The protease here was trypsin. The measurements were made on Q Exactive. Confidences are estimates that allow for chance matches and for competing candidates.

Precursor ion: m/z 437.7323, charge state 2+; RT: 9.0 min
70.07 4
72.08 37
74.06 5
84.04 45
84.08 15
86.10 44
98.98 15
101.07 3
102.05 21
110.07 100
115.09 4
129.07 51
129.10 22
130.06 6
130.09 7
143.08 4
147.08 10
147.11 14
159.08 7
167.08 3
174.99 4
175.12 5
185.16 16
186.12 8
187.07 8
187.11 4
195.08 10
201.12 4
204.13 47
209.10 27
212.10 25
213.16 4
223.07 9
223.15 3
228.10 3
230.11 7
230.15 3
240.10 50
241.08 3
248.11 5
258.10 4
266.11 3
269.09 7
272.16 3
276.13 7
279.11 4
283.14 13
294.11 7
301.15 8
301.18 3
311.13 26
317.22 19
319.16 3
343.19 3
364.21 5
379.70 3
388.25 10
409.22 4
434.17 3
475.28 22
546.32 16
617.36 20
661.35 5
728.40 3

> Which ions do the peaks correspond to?
y1+ +K	147.11
y2+ +G	204.13
y3+ +L	317.22
y4+ +A	388.25
y5+ +S	475.28
y6+ +A	546.32
y7+ +A	617.36
b2+ +EQ	258.10
y1-H2O+	129.10
y1-NH3+	130.09
y2-H2O+	186.12
y2-NH3+	187.11
y8-H2O++	364.21
b2-H2O+	240.10
b2-NH3+	241.08
b3-H2O+	311.13
a1+	102.05
a2+	230.11
a3+	301.15
SAL internal	272.16
ASAL internal	343.19
immonium E-H2O	84.04
immonium K-NH3	84.08
immonium L/I	86.10
immonium Q	101.07

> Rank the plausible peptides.
EQAASALGK [almost certain, 99%]

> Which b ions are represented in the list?
b2.

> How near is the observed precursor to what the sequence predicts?
Theoretical m/z = 437.7351, thus error = -6.3 ppm.

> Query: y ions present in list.
y1, y2, y3, y4, y5, y6 and y7.